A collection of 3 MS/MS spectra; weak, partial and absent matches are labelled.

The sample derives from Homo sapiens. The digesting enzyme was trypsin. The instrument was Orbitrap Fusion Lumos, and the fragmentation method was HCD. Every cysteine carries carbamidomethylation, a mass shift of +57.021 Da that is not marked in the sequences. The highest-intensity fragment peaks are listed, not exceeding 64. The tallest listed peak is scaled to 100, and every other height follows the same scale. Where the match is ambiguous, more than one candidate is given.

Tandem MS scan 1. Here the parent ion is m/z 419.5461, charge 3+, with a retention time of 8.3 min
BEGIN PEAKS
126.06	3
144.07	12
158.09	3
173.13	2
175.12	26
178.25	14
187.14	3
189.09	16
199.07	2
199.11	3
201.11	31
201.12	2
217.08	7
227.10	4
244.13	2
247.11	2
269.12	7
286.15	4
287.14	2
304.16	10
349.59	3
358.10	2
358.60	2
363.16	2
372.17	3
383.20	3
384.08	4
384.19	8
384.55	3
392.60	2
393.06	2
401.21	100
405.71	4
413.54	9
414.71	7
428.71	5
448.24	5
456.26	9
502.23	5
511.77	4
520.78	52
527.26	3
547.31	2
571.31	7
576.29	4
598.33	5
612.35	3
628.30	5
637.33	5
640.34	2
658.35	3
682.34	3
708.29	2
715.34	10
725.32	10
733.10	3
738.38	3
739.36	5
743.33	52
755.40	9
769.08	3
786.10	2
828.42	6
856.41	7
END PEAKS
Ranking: unassigned

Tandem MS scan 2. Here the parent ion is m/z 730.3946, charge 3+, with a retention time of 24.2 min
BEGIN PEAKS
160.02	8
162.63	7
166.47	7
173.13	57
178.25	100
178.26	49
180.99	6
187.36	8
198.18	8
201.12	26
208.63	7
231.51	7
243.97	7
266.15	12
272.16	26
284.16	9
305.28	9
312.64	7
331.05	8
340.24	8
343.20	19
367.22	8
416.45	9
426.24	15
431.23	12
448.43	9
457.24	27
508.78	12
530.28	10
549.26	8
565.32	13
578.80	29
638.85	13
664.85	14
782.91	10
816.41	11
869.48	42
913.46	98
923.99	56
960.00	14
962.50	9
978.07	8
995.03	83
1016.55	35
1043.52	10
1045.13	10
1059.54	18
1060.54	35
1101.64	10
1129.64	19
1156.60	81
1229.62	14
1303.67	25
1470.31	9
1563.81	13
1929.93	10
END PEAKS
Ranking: no confident match

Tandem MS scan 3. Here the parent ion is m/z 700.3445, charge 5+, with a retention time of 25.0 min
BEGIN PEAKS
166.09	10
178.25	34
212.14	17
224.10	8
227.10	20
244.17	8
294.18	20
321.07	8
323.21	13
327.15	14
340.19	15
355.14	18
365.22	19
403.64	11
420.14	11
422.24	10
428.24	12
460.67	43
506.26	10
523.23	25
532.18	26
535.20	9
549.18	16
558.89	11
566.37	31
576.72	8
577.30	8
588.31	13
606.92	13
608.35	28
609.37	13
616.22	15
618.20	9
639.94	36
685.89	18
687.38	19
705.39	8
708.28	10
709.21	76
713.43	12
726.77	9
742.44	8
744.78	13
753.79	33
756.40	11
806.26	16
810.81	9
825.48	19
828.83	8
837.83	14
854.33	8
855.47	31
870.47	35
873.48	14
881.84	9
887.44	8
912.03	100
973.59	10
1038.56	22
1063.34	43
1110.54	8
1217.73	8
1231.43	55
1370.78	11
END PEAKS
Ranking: {"CCVECPPCPAPPVAGPSVFLFPPKPKDTLM(ox)I": "doubtful"}
Peak labels:
BEGIN PEAKS
166.09	10 <n/a>
178.25	34 <n/a>
212.14	17 <n/a>
224.10	8 <n/a>
227.10	20 <n/a>
244.17	8 <n/a>
294.18	20 <n/a>
321.07	8 <b2>
323.21	13 <n/a>
327.15	14 <n/a>
340.19	15 <n/a>
355.14	18 <n/a>
365.22	19 <n/a>
403.64	11 <n/a>
420.14	11 <b3>
422.24	10 <n/a>
428.24	12 <n/a>
460.67	43 <n/a>
506.26	10 <n/a>
523.23	25 <n/a>
532.18	26 <n/a>
535.20	9 <n/a>
549.18	16 <b4>
558.89	11 <n/a>
566.37	31 <n/a>
576.72	8 <n/a>
577.30	8 <n/a>
588.31	13 <n/a>
606.92	13 <n/a>
608.35	28 <n/a>
609.37	13 <n/a>
616.22	15 <n/a>
618.20	9 <n/a>
639.94	36 <n/a>
685.89	18 <n/a>
687.38	19 <n/a>
705.39	8 <n/a>
708.28	10 <n/a>
709.21	76 <b5>
713.43	12 <n/a>
726.77	9 <n/a>
742.44	8 <n/a>
744.78	13 <n/a>
753.79	33 <n/a>
756.40	11 <n/a>
806.26	16 <b6>
810.81	9 <n/a>
825.48	19 <n/a>
828.83	8 <n/a>
837.83	14 <n/a>
854.33	8 <n/a>
855.47	31 <n/a>
870.47	35 <n/a>
873.48	14 <n/a>
881.84	9 <n/a>
887.44	8 <n/a>
912.03	100 <n/a>
973.59	10 <n/a>
1038.56	22 <n/a>
1063.34	43 <b8>
1110.54	8 <n/a>
1217.73	8 <n/a>
1231.43	55 <b10>
1370.78	11 <n/a>
END PEAKS